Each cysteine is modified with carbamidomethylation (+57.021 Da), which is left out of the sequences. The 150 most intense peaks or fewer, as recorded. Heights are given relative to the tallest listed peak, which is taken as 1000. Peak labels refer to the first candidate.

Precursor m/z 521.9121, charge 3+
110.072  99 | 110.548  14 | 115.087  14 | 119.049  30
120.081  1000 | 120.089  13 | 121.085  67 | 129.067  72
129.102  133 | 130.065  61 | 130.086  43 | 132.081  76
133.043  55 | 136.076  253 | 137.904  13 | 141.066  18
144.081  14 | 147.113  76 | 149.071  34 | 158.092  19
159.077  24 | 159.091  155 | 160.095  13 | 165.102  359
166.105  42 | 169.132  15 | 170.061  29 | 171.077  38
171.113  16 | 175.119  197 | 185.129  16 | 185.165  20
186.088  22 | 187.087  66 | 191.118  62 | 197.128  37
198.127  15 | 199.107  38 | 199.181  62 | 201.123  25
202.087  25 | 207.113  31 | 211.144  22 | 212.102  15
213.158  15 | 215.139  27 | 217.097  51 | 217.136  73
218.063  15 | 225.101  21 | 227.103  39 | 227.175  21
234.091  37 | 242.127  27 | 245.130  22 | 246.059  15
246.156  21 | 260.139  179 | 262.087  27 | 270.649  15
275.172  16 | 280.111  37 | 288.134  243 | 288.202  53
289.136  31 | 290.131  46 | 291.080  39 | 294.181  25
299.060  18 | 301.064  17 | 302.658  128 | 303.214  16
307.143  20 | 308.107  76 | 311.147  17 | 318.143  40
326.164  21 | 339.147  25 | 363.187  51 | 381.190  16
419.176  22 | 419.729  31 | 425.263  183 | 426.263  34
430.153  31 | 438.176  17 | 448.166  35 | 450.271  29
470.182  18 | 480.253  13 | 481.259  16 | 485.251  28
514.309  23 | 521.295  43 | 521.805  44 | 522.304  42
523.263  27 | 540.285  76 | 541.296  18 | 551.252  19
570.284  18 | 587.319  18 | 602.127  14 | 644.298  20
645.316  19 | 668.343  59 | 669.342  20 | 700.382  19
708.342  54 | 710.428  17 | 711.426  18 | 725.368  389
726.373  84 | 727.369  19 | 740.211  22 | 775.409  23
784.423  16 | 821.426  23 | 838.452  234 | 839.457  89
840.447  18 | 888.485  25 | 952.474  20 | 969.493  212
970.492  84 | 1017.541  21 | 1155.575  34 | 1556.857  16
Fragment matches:
mz,ion
175.119,y1 +R
288.202,y2 +I
425.263,y3 +H
540.285,y4 +D
270.649,y4++
668.343,y5 +Q
725.368,y6 +G
363.187,y6++
838.452,y7 +L
419.729,y7++
969.493,y8 +M
485.251,y8++
1155.575,y9 +W
308.107,b2 +FC
158.092,y1-NH3
326.164,y5-NH3++
708.342,y6-NH3
821.426,y7-NH3
952.474,y8-NH3
280.111,a2
171.113,internal-LG
186.088,internal-GQ
217.136,internal-ML-CO
234.091,internal-CT-CO
245.130,internal-ML
260.139,internal-TW-CO
262.087,internal-CT
288.134,internal-TW
419.176,internal-TWM
430.153,internal-CTW-H2O
448.166,internal-CTW
110.072,imm(H)
120.081,imm(F)
133.043,imm(C(cam))
159.091,imm(W)
121.085,imm(F) M+1
160.095,imm(W) M+1
289.136,internal-TW M+1
426.263,y3 M+1
669.342,y5 M+1
726.373,y6 M+1
839.457,y7 M+1
970.492,y8 M+1
Putative peptide: FCTWMLGQDHIR (confident)
Modifications: only the fixed ones
Molecular formula: C69H102N20O18S2
Matched intensity: 58%
Bond coverage: 10 of 11
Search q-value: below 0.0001
Observed mass: 1562.714 Da
Residues the ladder does not order: F1-C2

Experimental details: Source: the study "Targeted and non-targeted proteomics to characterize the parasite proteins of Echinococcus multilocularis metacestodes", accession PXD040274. Sample species: Echinococcus multilocularis. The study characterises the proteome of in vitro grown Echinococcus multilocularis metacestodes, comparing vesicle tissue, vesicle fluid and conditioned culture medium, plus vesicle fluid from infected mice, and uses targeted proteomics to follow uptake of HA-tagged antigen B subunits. Recorded for this sample: material: metacestode vesicle tissue; method: nanoLC C18, Q Exactive, data-dependent label-free. enzyme=trypsin. The technique used to fragment the peptides was HCD.